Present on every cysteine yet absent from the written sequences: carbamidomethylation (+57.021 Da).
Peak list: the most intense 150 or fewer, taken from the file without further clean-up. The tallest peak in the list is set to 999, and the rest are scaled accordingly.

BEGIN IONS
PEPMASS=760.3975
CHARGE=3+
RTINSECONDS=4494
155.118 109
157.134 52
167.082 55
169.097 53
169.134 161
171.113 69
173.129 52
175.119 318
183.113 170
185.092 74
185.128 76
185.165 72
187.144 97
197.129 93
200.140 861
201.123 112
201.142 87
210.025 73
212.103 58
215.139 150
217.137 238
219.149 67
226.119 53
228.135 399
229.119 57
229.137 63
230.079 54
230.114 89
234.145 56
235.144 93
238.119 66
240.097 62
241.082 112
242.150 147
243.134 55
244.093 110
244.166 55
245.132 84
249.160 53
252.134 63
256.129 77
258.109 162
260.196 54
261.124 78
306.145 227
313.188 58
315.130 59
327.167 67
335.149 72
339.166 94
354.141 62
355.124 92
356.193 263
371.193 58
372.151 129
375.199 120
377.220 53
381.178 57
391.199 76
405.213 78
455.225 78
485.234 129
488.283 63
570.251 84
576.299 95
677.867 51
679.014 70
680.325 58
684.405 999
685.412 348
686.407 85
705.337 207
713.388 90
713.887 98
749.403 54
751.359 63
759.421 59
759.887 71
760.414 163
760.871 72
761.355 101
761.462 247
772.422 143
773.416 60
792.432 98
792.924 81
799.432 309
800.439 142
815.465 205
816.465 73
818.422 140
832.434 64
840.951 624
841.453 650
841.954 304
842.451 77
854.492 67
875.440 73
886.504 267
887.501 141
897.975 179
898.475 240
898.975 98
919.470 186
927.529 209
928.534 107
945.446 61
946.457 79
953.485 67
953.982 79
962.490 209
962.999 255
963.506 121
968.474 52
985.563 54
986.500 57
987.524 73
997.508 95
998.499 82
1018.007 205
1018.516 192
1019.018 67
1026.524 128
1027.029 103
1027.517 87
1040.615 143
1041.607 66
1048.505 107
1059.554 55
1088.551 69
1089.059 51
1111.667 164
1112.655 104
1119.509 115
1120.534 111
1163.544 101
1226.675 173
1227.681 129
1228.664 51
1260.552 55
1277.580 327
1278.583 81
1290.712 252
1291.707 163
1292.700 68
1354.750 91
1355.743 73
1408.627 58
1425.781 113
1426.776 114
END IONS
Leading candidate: NLQENPSAAQDALKDPVIAER
Est. probability: 0.99
Formula: C96H159N29O35
Calculated monoisotopic mass: 2278.1553 Da
Mass error: +6.7 ppm
Order taken from the database: N1-L2, S7-A8, D11-A12, P16-V17, A19-E20
Peak assignments: [(175.119, "y1"), (375.199, "y3"), (488.283, "y4"), (684.405, "y6"), (799.432, "y7"), (927.529, "y8"), (1040.615, "y9"), (1226.675, "y11"), (677.867, "y12++"), (1425.781, "y13"), (713.388, "y13++"), (792.432, "y15++"), (840.951, "y16++"), (897.975, "y17++"), (962.490, "y18++"), (1026.524, "y19++"), (228.135, "b2"), (356.193, "b3"), (485.234, "b4"), (832.434, "y16-NH3++"), (953.485, "y18-H2O++"), (1018.007, "y19-NH3++"), (339.166, "b3-NH3"), (200.140, "a2"), (157.134, "internal AL-CO"), (167.082, "internal PS-H2O"), (169.134, "internal PV-CO"), (185.092, "internal PS"), (185.128, "internal AL"), (197.129, "internal PV"), (212.103, "internal NP"), (230.114, "internal SAA"), (238.119, "internal PSA-H2O"), (240.097, "internal QE-H2O"), (242.150, "internal LQ"), (244.093, "internal EN"), (256.129, "internal PSA"), (258.109, "internal QE"), (315.130, "internal AQD"), (327.167, "internal PSAA"), (354.141, "internal QEN-H2O"), (371.193, "internal LQE"), (372.151, "internal QEN"), (455.225, "internal PSAAQ"), (570.251, "internal PSAAQD"), (201.142, "a2 13C"), (229.137, "b2 13C"), (685.412, "y6 13C"), (713.887, "y13++ 13C"), (800.439, "y7 13C"), (841.453, "y16++ 13C"), (841.954, "y16++ 13C2"), (842.451, "y16++ 13C3"), (898.475, "y17++ 13C"), (898.975, "y17++ 13C2"), (928.534, "y8 13C"), (953.982, "y18-H2O++ 13C"), (962.999, "y18++ 13C"), (963.506, "y18++ 13C2"), (1018.516, "y19-NH3++ 13C"), (1019.018, "y19-NH3++ 13C2"), (1027.029, "y19++ 13C"), (1227.681, "y11 13C"), (1426.776, "y13 13C")]

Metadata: The digesting enzyme was trypsin. The instrument was Q Exactive.